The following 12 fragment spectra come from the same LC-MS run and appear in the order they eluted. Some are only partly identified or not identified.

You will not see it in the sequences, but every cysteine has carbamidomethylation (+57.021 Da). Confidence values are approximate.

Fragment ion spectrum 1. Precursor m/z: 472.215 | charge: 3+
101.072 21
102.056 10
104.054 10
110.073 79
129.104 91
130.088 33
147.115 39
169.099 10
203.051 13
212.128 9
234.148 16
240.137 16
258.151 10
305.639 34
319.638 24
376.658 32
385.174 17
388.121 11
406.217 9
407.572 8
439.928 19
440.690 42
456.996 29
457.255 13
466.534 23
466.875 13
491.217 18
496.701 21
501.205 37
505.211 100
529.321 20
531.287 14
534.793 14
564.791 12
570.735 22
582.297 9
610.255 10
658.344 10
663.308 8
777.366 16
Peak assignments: 101.072 is immonium Q, 102.056 is immonium E, 104.054 is immonium M, 110.073 is immonium H, 129.104 is y(1)-H2O, 130.088 is y(1)-NH3, 147.115 is y(1), 258.151 is y(2)-NH3, 319.638 is b(5)²⁺, 376.658 is b(6)²⁺, 388.121 is b(3), 406.217 is y(3), 440.690 is b(7)²⁺, 466.534 is precursor-NH3³⁺, 496.701 is b(8)-NH3²⁺, 501.205 is b(4), 505.211 is b(8)²⁺, 570.735 is b(9)²⁺, 777.366 is y(6)
Proposed sequence: M[Oxidation]E[Dehydrated]ELHNQEMQK (confidence 45%); or M[Oxidation]EE[Dehydrated]LHNQEMQK (confidence 45%)
The peaks do not settle the modification site.
Protein match: Splicing factor, proline- and glutamine-rich (SFPQ, P23246)

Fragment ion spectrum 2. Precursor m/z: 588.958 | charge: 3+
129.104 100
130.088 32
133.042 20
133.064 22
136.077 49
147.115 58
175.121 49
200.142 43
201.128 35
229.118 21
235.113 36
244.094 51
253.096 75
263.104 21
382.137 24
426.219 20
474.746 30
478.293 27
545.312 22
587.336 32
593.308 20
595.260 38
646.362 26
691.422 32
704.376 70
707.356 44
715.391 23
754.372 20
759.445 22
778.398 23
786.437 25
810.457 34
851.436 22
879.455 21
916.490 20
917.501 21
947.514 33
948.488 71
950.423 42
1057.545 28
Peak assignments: 129.104 is y(1)-H2O, 130.088 is y(1)-NH3, 147.115 is y(1), 253.096 is b(2), 382.137 is b(3), 595.260 is b(10)²⁺, 810.457 is y(8)
Proposed sequence: DHENVISCPHLGASTK (confidence 85%); or another sequence or form (confidence 15%)
Protein match: D-3-phosphoglycerate dehydrogenase (PHGDH, O43175)
Cleavage: one end was not made by the enzyme

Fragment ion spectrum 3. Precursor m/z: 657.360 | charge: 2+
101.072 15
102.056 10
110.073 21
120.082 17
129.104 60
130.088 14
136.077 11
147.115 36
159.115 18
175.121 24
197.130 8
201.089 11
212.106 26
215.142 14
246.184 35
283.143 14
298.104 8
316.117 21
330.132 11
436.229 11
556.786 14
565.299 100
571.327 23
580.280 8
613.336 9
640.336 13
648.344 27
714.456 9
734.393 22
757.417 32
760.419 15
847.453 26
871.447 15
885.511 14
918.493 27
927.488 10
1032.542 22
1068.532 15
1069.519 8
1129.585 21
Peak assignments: 102.056 is a(1), 129.104 is y(1)-H2O, 130.088 is y(1)-NH3, 147.115 is y(1), 246.184 is y(2), 298.104 is b(3)-H2O, 316.117 is b(3), 757.417 is y(7), 885.511 is y(8), 1068.532 is b(10)
Proposed sequence: EGELKGPELDVK (confidence 90%)
Protein match: Neuroblast differentiation-associated protein AHNAK (AHNAK, Q09666)
Cleavage: one end was not made by the enzyme

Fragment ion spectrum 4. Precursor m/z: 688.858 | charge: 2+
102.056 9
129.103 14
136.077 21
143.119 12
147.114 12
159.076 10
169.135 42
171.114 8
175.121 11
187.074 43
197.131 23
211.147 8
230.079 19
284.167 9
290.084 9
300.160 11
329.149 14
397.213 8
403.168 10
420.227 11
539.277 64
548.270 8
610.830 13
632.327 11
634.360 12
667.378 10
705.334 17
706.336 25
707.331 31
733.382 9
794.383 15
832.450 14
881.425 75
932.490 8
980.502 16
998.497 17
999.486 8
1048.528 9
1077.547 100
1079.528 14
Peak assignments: 159.076 is a(2), 169.135 is internal-PV-CO, 175.121 is y(1), 187.074 is b(2), 197.131 is internal-PV, 211.147 is internal-LP, 300.160 is b(3), 397.213 is b(4), 420.227 is y(4), 539.277 is y(10)²⁺, 634.360 is y(6), 794.383 is y(7), 881.425 is y(8), 980.502 is y(9), 1077.547 is y(10)
Proposed sequence: DALPVSCTISASR (confidence 99%)
Protein match: CD166 antigen (ALCAM, Q13740)
Cleavage: one end was not made by the enzyme

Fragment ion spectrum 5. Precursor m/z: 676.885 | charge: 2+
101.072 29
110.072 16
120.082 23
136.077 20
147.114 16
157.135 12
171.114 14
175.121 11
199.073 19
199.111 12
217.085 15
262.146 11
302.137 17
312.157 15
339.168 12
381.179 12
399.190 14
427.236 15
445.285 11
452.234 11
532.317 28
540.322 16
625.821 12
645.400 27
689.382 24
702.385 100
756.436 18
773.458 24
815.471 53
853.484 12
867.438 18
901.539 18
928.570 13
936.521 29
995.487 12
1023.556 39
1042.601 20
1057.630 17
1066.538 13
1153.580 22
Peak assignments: 110.072 is immonium H, 120.082 is immonium F, 175.121 is y(1), 452.234 is b(5), 689.382 is y(7), 901.539 is y(9), 1057.630 is y(11)
Proposed sequence: SAHGVLVPGGFGVR (confidence 75%); or another sequence or form (confidence 25%)

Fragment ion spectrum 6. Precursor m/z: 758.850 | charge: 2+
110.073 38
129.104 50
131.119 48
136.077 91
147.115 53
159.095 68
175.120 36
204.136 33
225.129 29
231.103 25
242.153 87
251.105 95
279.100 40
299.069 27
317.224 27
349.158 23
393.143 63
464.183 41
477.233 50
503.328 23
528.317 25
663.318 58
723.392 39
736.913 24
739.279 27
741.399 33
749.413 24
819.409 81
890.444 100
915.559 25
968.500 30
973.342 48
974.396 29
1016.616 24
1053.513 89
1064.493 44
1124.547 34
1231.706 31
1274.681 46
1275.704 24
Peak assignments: 129.104 is y(1)-H2O, 136.077 is immonium Y, 147.115 is y(1), 159.095 is immonium W, 251.105 is a(2), 279.100 is b(2), 393.143 is b(3), 464.183 is b(4), 477.233 is y(4), 663.318 is y(5), 819.409 is y(7), 890.444 is y(8), 1053.513 is y(9), 1124.547 is y(10)
Proposed sequence: DYNAYAGVWSQDK (confidence 99%)
Protein match: YTH domain-containing family protein 3 (YTHDF3, Q7Z739)
Cleavage: one end was not made by the enzyme

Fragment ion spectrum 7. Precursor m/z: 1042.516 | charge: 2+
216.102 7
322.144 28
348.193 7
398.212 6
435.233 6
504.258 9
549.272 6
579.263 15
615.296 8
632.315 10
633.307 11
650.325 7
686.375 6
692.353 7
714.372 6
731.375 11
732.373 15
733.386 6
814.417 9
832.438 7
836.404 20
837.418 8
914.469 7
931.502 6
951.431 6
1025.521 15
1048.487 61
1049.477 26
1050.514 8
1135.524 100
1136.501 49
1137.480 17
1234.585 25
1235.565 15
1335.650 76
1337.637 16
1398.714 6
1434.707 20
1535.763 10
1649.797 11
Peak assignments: 216.102 is internal-NT, 322.144 is b(3), 348.193 is y(4), 435.233 is b(4), 549.272 is b(5), 579.263 is y(6), 632.315 is b(6)-H2O, 650.325 is b(6), 692.353 is y(7), 731.375 is b(7)-H2O, 732.373 is b(7)-NH3, 832.438 is b(8)-H2O, 836.404 is y(9), 931.502 is b(9)-H2O, 951.431 is y(10), 1048.487 is y(11), 1135.524 is y(12), 1234.585 is y(13), 1335.650 is y(14), 1434.707 is y(15), 1535.763 is y(16), 1649.797 is y(17)
Proposed sequence: TGYLNTVTVSPDGSLCASGGK (confidence 99%)
Protein match: Small ribosomal subunit protein RACK1 (RACK1, P63244)
Cleavage: one end was not made by the enzyme

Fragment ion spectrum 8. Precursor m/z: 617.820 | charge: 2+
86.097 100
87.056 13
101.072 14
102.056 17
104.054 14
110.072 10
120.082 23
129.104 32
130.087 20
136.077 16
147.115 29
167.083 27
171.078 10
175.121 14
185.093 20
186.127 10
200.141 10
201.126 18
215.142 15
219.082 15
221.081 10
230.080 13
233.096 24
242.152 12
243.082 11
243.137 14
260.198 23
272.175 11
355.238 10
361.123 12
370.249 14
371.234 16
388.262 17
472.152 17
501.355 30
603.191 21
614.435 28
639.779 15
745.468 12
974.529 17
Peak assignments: 86.097 is immonium L/I, 87.056 is immonium N, 101.072 is immonium Q, 102.056 is a(1), 104.054 is immonium M, 129.104 is y(1)-H2O, 130.087 is y(1)-NH3, 147.115 is y(1), 230.080 is internal-DN, 233.096 is a(2), 242.152 is internal-IQ, 243.082 is b(2)-H2O, 260.198 is y(2), 355.238 is internal-LIQ, 361.123 is internal-MDN, 370.249 is y(3)-H2O, 371.234 is y(3)-NH3, 388.262 is y(3), 472.152 is b(4)-H2O, 603.191 is b(5)-H2O, 614.435 is y(5), 745.468 is y(6), 974.529 is y(8)
Proposed sequence: EMDNMLIQIK (confidence 99%)
Cleavage: one end was not made by the enzyme

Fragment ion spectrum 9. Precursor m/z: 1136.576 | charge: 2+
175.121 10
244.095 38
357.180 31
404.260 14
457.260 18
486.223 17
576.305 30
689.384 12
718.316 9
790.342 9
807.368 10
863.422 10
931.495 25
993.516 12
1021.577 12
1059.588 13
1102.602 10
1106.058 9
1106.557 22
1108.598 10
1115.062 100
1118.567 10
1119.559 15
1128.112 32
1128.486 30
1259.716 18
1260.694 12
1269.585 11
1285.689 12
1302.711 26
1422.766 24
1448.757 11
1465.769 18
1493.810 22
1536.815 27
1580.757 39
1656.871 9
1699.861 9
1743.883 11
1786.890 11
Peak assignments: 244.095 is b(2), 357.180 is b(3), 404.260 is y(3), 486.223 is b(4), 576.305 is y(5), 689.384 is y(6), 718.316 is b(6)-H2O, 790.342 is b(7)-NH3, 807.368 is b(7), 931.495 is y(8), 1102.602 is y(9), 1285.689 is y(11)-NH3, 1302.711 is y(11), 1448.757 is y(12)-NH3, 1465.769 is y(12), 1536.815 is y(13), 1699.861 is y(14), 1786.890 is y(15)
Proposed sequence: NELESYAYSLK[Carbamyl]NQIGDKEK (confidence 80%); or another sequence or form (confidence 20%)

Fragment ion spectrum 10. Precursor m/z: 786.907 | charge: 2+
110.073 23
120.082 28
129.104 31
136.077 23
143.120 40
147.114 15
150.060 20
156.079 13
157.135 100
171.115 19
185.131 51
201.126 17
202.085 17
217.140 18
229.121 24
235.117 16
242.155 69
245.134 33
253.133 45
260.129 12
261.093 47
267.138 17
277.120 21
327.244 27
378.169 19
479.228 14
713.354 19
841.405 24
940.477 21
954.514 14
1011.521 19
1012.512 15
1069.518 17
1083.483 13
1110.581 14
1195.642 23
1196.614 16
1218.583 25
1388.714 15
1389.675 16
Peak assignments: 110.073 is immonium H, 120.082 is immonium F, 150.060 is y(1), 157.135 is a(2), 185.131 is b(2), 261.093 is y(2)-H2O, 378.169 is y(3), 1195.642 is b(11)
Proposed sequence: AIGISNFNHLQVEM (confidence 30%); or another sequence or form (confidence 70%)

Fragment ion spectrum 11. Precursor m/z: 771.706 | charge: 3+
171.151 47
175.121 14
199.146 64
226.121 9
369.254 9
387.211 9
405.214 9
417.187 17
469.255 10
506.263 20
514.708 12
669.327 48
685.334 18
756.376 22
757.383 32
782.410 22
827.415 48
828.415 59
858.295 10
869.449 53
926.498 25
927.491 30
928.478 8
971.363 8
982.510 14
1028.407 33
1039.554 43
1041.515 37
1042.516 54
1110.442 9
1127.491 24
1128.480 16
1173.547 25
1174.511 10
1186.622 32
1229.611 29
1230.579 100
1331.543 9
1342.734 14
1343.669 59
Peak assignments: 175.121 is y(1), 405.214 is y(3), 506.263 is y(4), 669.327 is y(5), 782.410 is y(6), 858.295 is b(7), 869.449 is y(7), 1028.407 is b(9), 1039.554 is y(9), 1110.442 is b(10)-NH3, 1186.622 is y(10), 1342.734 is y(12)
Proposed sequence: NPDPNCCLGVFGLSLYTTER (confidence 99%)
Protein match: Transformer-2 protein homolog beta (TRA2B, P62995)
Cleavage: one end was not made by the enzyme

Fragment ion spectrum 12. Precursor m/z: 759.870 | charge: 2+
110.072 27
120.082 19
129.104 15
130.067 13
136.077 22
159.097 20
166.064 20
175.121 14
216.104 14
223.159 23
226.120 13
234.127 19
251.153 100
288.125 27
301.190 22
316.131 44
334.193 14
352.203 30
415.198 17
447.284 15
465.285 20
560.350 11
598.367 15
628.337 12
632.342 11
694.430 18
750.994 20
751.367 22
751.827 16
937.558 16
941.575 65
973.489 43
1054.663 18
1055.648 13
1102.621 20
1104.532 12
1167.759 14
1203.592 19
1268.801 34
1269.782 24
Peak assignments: 120.082 is immonium F, 136.077 is immonium Y, 175.121 is y(1), 316.131 is b(2), 415.198 is b(3), 973.489 is y(7), 1104.532 is y(8), 1203.592 is y(9)
Proposed sequence: WEVMPDLYFYR (confidence 75%); or another sequence or form (confidence 25%)

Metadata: Material from Homo sapiens was analysed. Urea lysis, FASP trypsin digestion; nanoLC (EASY nLC 1200, 30 cm C18, 150 min gradient) on Q Exactive HF-X, data-dependent acquisition, HCD top 60. The protein sample was treated with trypsin for digestion. The peptide ions were fragmented by HCD.